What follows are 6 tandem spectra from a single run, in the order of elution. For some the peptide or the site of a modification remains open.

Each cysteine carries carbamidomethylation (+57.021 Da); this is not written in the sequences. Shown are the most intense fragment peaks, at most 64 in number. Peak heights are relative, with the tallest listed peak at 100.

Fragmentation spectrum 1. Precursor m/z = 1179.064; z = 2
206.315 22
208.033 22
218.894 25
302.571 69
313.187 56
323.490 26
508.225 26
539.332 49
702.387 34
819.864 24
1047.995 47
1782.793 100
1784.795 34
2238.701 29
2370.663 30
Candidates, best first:
* M(ox)IPSKPMCVESFTEYPPLGR with an M+2 precursor	60%
Interpreted peaks:
| m/z | ion |
|---|---|
| 313.187 | internal PSK |
| 539.332 | y5 |
| 702.387 | y6 |
| 1047.995 | y18^2 |
| 1782.793 | y15 |

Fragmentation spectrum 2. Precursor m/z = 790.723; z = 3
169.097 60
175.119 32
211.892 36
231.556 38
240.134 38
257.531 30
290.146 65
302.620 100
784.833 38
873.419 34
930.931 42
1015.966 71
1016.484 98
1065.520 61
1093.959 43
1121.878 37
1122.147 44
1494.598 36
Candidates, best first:
* APAVGIDLGTTYSCVGVFRDDR with an M+1 precursor	90%
Residues whose order the peaks leave open: A1-P2, V4-I6, L8-D20
Interpreted peaks:
| m/z | ion |
|---|---|
| 169.097 | b2 |
| 175.119 | y1 |
| 240.134 | b3 |
| 290.146 | y2 |
| 873.419 | y15^2 |
| 930.931 | y16^2 |
| 1065.520 | y19^2 |

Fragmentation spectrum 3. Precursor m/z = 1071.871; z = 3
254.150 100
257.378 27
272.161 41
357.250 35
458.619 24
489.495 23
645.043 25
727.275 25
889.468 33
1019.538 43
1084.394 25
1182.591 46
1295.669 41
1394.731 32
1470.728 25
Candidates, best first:
* LSAIYGGTYM(ox)LNTSVDDVLYDESGKVSGIK with an M+2 precursor	60%
Interpreted peaks:
| m/z | ion |
|---|---|
| 254.150 | b3-18 |
| 272.161 | b3 |
| 1019.538 | y10 |
| 1182.591 | y11 |
| 1295.669 | y12 |
| 1394.731 | y13 |
| 1470.728 | y27^2 |

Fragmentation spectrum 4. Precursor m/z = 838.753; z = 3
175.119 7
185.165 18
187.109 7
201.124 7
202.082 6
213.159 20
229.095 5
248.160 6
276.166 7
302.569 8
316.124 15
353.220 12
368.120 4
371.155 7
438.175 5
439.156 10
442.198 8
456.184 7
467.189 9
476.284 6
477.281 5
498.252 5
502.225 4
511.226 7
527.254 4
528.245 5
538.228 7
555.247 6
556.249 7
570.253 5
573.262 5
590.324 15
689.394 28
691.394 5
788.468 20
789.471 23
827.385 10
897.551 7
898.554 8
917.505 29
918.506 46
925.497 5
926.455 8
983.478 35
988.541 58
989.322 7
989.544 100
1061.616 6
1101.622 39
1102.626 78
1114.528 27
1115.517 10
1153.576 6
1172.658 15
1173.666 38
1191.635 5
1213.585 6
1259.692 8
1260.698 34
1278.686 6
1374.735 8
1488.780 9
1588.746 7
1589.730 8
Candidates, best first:
* VIISAPSADAPMFVMGVNNTSYTK with an M+1 precursor	90%
Residues whose order the peaks leave open: V1-I2, I3-A10, P11-F13, V14-M15, N18-T20, S21-Y22, T23-K24
Interpreted peaks:
| m/z | ion |
|---|---|
| 185.165 | a2 |
| 213.159 | b2 |
| 248.160 | y2 |
| 498.252 | y4 |
| 827.385 | y7 |
| 925.497 | b10 |
| 926.455 | y8 |
| 983.478 | y9 |
| 1213.585 | y11 |
| 1588.746 | y14 |

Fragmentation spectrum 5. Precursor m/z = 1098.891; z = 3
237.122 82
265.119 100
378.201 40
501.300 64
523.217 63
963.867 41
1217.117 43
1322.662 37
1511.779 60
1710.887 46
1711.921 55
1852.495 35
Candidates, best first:
* TYLFTYAPFYDSLSISTLATM(ox)FELPEKK with an M+2 precursor	60%
Interpreted peaks:
| m/z | ion |
|---|---|
| 237.122 | a2 |
| 265.119 | b2 |
| 378.201 | b3 |
| 501.300 | y4 |
| 523.217 | internal PFYD |
| 1217.117 | y21^2 |
| 1710.887 | y15 |

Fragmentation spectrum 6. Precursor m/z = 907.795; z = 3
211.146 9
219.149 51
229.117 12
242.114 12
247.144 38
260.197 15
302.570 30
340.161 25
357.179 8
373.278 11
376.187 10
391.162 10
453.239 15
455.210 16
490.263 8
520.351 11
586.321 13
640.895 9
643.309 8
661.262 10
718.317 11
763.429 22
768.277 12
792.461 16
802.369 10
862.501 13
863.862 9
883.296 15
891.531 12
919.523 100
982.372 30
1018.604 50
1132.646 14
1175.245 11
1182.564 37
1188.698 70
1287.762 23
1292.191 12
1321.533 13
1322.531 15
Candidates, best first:
* FVEPIEDVPAGNIVGLVGVDQFLLK and an iron(III) ion in place of three protons (+52.911 Da), position not fixed by the fragments	90%
Interpreted peaks:
| m/z | ion |
|---|---|
| 219.149 | a2 |
| 229.117 | internal VE |
| 247.144 | b2 |
| 260.197 | y2 |
| 340.161 | internal PAGN |
| 373.278 | y3 |
| 376.187 | b3 |
| 391.162 | internal DQF |
| 520.351 | y4 |
| 586.321 | b5 |
| 763.429 | y6 |
| 768.277 | b6 |
| 862.501 | y7 |
| 883.296 | b7 |
| 919.523 | y8 |
| 982.372 | b8 |
| 1018.604 | y9 |
| 1188.698 | y11 |
| 1287.762 | y12 |
| 1321.533 | b12 |
| 1322.531 | b12 M+1 |

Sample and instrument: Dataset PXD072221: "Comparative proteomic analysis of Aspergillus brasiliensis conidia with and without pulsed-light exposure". The sample was taken from Aspergillus brasiliensis CBS 101740. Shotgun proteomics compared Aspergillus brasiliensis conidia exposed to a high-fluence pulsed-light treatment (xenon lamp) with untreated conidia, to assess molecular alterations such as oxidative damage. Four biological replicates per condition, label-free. Experimental condition: strain: CBS 101740; material: conidia; treatment: pulsed light; dose: 1.24 J/cm2. Proteins were cut into peptides with trypsin. Spectrometer: Q Exactive HF.